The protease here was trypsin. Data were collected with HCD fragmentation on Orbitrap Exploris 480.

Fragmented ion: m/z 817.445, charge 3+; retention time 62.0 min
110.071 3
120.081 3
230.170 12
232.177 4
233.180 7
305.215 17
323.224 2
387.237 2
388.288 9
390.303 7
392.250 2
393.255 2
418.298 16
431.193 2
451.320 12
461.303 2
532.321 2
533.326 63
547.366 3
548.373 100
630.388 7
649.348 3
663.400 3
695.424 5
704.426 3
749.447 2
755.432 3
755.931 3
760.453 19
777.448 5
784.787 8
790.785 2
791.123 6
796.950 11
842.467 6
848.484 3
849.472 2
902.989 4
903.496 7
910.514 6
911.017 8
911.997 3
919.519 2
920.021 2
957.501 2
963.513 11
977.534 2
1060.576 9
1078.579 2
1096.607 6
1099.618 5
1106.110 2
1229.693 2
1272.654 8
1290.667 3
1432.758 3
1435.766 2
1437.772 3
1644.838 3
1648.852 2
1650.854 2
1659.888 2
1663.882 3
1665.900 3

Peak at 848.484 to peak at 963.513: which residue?
It works out to 115.029, which fits aspartate (D) (residue mass 115.027).

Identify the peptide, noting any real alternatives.
[TMTpro]-LDPFADGGK[TMTpro]T[Phospho]PDPK[TMTpro] 99%

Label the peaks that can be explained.
m/z 120.081: imm(F)
m/z 305.215: tag ion
m/z 390.303: a1
m/z 418.298: b1
m/z 431.193: internal DPFA
m/z 451.320: y1
m/z 533.326: b2
m/z 548.373: y2
m/z 663.400: y3
m/z 695.424: y8-H3PO4++
m/z 749.447: a4
m/z 755.432: b9++
m/z 755.931: b9++ M+1
m/z 760.453: y4
m/z 777.448: b4
m/z 784.787: precursor-H3PO4+++
m/z 796.950: b10-H3PO4++
m/z 848.484: b5
m/z 902.989: b12-H3PO4++
m/z 903.496: b12-H3PO4++ M+1
m/z 910.514: y12-H3PO4++
m/z 911.017: y12-H3PO4++ M+1
m/z 963.513: b6

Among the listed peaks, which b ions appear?
b1, b2, b4, b5, b6 and b9.

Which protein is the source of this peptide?
Splicing factor 3B subunit 1 (SF3B1, O75533), residues 133 to 146.

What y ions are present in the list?
y1, y2, y3 and y4.